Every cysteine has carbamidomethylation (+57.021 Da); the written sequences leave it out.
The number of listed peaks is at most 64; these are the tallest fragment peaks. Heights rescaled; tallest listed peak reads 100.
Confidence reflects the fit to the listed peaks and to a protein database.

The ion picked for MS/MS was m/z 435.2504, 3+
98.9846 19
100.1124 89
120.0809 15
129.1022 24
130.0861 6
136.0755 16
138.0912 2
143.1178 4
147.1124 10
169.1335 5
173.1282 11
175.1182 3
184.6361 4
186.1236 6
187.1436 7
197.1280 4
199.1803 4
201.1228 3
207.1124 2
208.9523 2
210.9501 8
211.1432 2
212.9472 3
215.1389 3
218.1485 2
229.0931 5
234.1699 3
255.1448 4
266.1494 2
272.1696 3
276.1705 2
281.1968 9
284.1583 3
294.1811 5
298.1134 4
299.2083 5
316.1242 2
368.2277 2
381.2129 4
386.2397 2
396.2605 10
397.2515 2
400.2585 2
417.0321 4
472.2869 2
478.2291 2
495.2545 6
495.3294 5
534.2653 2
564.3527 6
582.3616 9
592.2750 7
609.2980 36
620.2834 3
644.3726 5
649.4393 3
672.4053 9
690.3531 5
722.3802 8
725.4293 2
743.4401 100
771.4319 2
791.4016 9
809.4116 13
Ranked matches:
1) GKLPVSINNSFK | 99%
Formula: C59H98N16O17
Calculated mass: 1302.7296 Da
Cleavages seen: 10 of 11
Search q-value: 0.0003
Protein: beta-N-acetylhexosaminidase (SAMN05444388_102381, A0A1M5J4G6)
Organism: Flavobacterium johnsoniae
Residues the ladder does not order: G1-K2
Peak annotations: 609.2980 y5; 129.1022 y1-18; 120.0809 imm F; 809.4116 y7; 147.1124 y1; 396.2605 b4; 281.1968 b3-18; 582.3616 b6; 791.4016 y7-18; 722.3802 y6; 592.2750 y5-17; 186.1236 b2; 130.0861 y1-17; 495.2545 y4; 564.3527 b6-18; 299.2083 b3; 294.1811 y2; 495.3294 b5; 381.2129 y3; 298.1134 int NNS-18; 284.1583 int PVS; 266.1494 int PVS-18; 316.1242 int NNS; 276.1705 y2-18; 478.2291 y4-17

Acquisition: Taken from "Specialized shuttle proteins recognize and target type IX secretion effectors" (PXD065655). Biological source: Flavobacterium johnsoniae. The sample: strain: CJ1827 (streptomycin-resistant derivative of ATCC 17061); material: cell lysate; medium: Casitone Yeast Extract (CYE); extract: anti-GFP co-immunoprecipitation after DSSO cross-linking. The proteins were cleaved with trypsin. Measurements were performed with Q Exactive Plus as the instrument. The peak lists were processed by MaxQuant, which moves fragments of known charge to their 1+ m/z.